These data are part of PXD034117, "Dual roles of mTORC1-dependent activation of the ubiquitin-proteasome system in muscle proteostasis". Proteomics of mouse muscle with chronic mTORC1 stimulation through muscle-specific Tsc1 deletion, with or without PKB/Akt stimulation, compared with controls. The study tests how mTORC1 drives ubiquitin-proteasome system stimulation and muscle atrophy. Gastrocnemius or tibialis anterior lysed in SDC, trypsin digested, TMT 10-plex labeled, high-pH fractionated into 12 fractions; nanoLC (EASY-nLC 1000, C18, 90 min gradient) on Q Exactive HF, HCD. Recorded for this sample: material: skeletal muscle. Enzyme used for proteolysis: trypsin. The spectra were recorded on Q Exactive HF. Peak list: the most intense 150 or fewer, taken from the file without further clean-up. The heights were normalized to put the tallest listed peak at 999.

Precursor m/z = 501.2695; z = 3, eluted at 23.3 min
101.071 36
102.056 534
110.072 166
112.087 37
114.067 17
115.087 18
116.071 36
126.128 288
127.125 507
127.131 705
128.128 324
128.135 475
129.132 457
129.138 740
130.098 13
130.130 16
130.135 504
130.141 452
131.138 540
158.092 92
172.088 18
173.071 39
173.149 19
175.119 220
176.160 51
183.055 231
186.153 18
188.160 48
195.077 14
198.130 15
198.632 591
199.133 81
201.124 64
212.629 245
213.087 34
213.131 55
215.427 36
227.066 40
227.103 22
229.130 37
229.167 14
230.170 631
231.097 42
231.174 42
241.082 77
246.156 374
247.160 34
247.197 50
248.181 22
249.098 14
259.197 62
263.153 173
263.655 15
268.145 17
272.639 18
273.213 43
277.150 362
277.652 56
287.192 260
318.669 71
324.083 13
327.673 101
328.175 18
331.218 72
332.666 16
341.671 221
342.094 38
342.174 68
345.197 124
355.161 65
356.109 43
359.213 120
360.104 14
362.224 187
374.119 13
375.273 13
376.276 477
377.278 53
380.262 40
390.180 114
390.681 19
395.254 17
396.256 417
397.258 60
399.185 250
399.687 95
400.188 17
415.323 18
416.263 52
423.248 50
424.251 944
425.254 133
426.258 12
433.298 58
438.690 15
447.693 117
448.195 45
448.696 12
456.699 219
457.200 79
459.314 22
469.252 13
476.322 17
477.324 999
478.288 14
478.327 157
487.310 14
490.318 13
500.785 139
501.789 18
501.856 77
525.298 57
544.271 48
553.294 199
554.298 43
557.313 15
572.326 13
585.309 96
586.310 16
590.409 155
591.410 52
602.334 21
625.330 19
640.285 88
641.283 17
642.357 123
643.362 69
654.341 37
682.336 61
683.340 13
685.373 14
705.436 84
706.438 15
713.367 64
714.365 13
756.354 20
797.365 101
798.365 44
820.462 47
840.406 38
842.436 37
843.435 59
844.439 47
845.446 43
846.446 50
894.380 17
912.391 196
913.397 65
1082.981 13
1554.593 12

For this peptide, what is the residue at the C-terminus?
K = lysine.

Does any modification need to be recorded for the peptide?
Yep: a TMT 6/10/11-plex tag on the N-terminus and a TMT 6/10/11-plex tag on K9.

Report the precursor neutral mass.
Result 1500.787 Da; calc: (m/z − 1.00728) × 3.

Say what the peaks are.
y1 +K[+229.1629] 376.276, y2 +T 477.324, y3 +I 590.409, y4 +D 705.436, y5 +D 820.462, b1 +[+229.1629]-G 287.192, b2 +H 424.251, b2^2+ 212.629, b3 +E 553.294, b3^2+ 277.150, b4 +E 682.336, b4^2+ 341.671, b5 +D 797.365, b5^2+ 399.185, b6 +D 912.391, b6^2+ 456.699, y2-H2O 459.314, b3-H2O^2+ 268.145, b4-H2O^2+ 332.666, b5-H2O^2+ 390.180, b6-H2O 894.380, b6-H2O^2+ 447.693, a1 259.197, a2 396.256, a3 525.298, a4 654.341, internal EDD-H2O 342.094, internal EED-H2O 356.109, internal EDD 360.104, internal EED 374.119, immonium E 102.056, immonium H 110.072, tag ion 230.170, reporter ion 126.128, reporter ion 127.125, reporter ion 127.131, reporter ion 128.128, reporter ion 128.135, reporter ion 129.132, reporter ion 129.138, reporter ion 130.130, reporter ion 130.135, reporter ion 130.141, reporter ion 131.138, b2^2+ 13C 213.131, tag ion 13C 231.174, b3^2+ 13C 277.652, b4^2+ 13C 342.174, y1 13C 377.278, b5-H2O^2+ 13C 390.681, a2 13C 397.258, b5^2+ 13C 399.687, b5^2+ 13C2 400.188, b2 13C 425.254, b2 13C2 426.258, b6-H2O^2+ 13C 448.195, b6-H2O^2+ 13C2 448.696, b6^2+ 13C 457.200, y2 13C 478.327, b3 13C 554.298, y3 13C 591.410, b4 13C 683.340, y4 13C 706.438, b5 13C 798.365, b6 13C 913.397

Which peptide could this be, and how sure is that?
#1 [+229.1629]-GHEEDDITK[+229.1629], 99%

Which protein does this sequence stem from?
Wolframin (Wfs1, P56695), residues 792 to 800.

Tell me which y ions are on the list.
y1, y2, y3, y4 and y5.